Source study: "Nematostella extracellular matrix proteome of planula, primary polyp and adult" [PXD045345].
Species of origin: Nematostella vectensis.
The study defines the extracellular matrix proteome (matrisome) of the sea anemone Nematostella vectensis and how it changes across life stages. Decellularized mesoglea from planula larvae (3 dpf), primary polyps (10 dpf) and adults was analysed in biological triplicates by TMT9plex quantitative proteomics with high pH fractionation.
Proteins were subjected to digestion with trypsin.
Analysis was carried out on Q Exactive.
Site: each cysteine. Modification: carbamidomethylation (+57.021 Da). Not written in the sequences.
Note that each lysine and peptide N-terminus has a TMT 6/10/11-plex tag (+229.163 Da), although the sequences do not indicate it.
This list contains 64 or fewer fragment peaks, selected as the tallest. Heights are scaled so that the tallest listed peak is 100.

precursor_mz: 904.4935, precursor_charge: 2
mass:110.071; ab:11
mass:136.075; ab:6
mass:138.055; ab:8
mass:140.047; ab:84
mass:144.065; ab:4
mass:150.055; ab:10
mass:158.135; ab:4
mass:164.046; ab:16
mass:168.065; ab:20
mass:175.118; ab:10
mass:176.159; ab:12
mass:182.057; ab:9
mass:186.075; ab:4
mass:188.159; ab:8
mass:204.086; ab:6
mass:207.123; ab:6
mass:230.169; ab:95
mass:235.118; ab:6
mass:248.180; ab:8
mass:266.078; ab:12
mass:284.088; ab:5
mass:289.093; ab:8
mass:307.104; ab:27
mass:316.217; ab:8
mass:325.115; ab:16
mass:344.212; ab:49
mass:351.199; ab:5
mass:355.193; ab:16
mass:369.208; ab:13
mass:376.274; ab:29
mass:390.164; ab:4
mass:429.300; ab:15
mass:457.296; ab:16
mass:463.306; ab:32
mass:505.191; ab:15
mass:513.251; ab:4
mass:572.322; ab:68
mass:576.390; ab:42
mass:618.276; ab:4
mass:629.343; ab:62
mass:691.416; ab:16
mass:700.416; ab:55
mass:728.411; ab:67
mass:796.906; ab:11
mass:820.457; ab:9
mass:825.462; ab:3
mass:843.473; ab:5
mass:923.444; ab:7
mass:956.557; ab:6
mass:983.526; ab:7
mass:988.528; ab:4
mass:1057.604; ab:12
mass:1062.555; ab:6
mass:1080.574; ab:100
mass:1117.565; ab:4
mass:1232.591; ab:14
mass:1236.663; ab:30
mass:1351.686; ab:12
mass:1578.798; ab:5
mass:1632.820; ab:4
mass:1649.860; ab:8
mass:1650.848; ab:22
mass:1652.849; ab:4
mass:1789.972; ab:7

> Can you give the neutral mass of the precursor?
Result 1806.972 Da; calc: (m/z − 1.00728) × 2.

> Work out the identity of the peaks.
| m/z | ion |
|---|---|
| 376.274 | y1 |
| 463.306 | y2 |
| 576.390 | y3 |
| 691.416 | y4 |
| 820.457 | y5 |
| 983.526 | y6 |
| 1080.574 | y7 |
| 1236.663 | y9 |
| 1351.686 | y10 |
| 344.212 | b1 |
| 457.296 | b2 |
| 572.322 | b3 |
| 629.343 | b4 |
| 728.411 | b5 |
| 825.462 | b6 |
| 988.528 | b7 |
| 1117.565 | b8 |
| 1232.591 | b9 |
| 1062.555 | y7-H2O |
| 316.217 | a1 |
| 429.300 | a2 |
| 700.416 | a5 |
| 390.164 | int(PYE) |
| 505.191 | int(PYED) |
| 618.276 | int(PYEDI) |
| 136.075 | Imm-Y |
| 230.169 | cleaved tag |

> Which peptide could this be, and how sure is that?
NIDGVPYEDISK
Confidence: secure, 99%
Other possibilities: none close

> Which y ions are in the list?
y1, y2, y3, y4, y5, y6, y7, y9 and y10.

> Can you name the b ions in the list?
b1, b2, b3, b4, b5, b6, b7, b8 and b9.

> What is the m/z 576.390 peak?
Peak m/z 576.390 -> y3: the last 3 residues (ISK), charge 1+.

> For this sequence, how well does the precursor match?
theoretical_mz=904.4957; error=-2.5 ppm.